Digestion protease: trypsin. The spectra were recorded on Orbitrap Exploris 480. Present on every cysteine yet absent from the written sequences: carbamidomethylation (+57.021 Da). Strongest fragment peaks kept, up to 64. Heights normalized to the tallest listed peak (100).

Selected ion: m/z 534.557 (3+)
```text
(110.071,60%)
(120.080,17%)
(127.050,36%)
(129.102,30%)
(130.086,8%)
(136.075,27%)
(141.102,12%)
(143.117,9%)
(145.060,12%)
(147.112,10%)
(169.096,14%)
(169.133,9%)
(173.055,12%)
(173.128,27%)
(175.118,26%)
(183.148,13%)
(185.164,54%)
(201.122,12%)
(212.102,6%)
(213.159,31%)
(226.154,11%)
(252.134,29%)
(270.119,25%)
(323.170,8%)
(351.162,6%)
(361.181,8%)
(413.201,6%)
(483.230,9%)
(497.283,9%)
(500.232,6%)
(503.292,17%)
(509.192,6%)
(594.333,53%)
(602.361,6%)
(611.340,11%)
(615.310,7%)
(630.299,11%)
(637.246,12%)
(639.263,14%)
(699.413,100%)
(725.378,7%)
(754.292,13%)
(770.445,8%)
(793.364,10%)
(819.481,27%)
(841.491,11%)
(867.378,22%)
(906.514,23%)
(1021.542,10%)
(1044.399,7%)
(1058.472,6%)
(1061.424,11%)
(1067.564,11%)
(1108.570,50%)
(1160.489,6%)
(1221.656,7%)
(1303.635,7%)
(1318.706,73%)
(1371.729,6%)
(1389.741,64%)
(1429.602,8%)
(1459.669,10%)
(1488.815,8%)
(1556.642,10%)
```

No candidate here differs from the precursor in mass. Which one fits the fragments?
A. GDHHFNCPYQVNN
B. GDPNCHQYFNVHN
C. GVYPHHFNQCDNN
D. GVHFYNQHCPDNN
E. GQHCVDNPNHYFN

Answer: B
b and y ions that find a matching peak: 2 for A, 7 for B, 0 for C, 0 for D and 0 for E.

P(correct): 0.99
Fragment matches: H immonium = 110.071, F immonium = 120.080, y(2)-NH3^2 = 127.050, Y immonium = 136.075, a(2) = 145.060, b(2) = 173.055, y(2) = 270.119, y(4) = 483.230, y(5) = 630.299, y(6) = 793.364, y(8) = 1058.472, y(11) = 1429.602
Another precursor seems to contribute: IVAPISDSPKPPPQR, charge 3, m/z 534.64; its peaks: y(1) = 175.118, b(2) = 213.159, y(4) = 497.283, y(5) = 594.333, y(7) = 819.481, y(8) = 906.514, y(9) = 1021.542, y(10) = 1108.570, y(11) = 1221.656, y(12) = 1318.706, y(13) = 1389.741, y(14) = 1488.815